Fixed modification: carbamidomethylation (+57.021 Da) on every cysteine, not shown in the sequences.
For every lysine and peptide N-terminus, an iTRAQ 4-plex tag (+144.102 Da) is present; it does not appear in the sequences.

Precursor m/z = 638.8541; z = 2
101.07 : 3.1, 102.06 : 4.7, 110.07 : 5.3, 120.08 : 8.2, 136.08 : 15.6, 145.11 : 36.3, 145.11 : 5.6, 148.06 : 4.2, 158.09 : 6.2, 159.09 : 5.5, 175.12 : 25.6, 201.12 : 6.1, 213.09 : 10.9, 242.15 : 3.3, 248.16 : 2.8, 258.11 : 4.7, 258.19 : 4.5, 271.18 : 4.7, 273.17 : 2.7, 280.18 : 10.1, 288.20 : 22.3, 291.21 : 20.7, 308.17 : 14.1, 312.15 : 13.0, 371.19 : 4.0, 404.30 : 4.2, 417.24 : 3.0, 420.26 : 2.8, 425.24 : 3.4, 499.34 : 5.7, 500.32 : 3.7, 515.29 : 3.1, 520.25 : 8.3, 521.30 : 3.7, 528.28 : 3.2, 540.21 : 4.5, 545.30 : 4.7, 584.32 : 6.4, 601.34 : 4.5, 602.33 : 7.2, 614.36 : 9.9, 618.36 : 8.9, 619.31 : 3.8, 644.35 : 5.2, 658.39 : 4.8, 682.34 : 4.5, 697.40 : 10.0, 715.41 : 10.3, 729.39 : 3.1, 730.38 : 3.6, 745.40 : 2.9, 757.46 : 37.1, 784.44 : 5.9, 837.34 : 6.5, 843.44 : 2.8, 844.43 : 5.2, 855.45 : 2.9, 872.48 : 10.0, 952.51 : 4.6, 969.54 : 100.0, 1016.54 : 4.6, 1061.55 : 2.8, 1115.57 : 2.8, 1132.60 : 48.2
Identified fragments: 101.07 Q immonium; 102.06 E immonium; 136.08 Y immonium; 145.11 tag ion; 158.09 y1-NH3+; 175.12 y1+; 213.09 int(PD); 242.15 int(IQ); 258.11 int(QE); 271.18 y2-NH3+; 280.18 a1+; 288.20 y2+; 308.17 b1+; 312.15 int(PDV); 371.19 int(IQE); 417.24 y3+; 425.24 int(PDVI); 520.25 b3+; 528.28 y4-NH3+; 545.30 y4+; 658.39 y5+; 682.34 int(PDVIQE); 757.46 y6+; 843.44 b6-NH3+; 855.45 y7-NH3+; 872.48 y7+; 952.51 y8-NH3+; 969.54 y8+
Putative peptide: YPDVIQELR - high
Modified residues: only the fixed ones | Monoisotopic mass: 1275.6945 Da | Explained intensity: 60% | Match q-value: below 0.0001 | Protein match: Metal transporter CNNM4 (Cnnm4, Q69ZF7) | Organism: Mus musculus | Order taken from the database: none

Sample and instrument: Derived from Mus musculus. Recorded for this sample: material: sperm; itraq mix: Cmtm4 knockout and wild type. Digestion enzyme: trypsin. Instrument of acquisition: Q Exactive.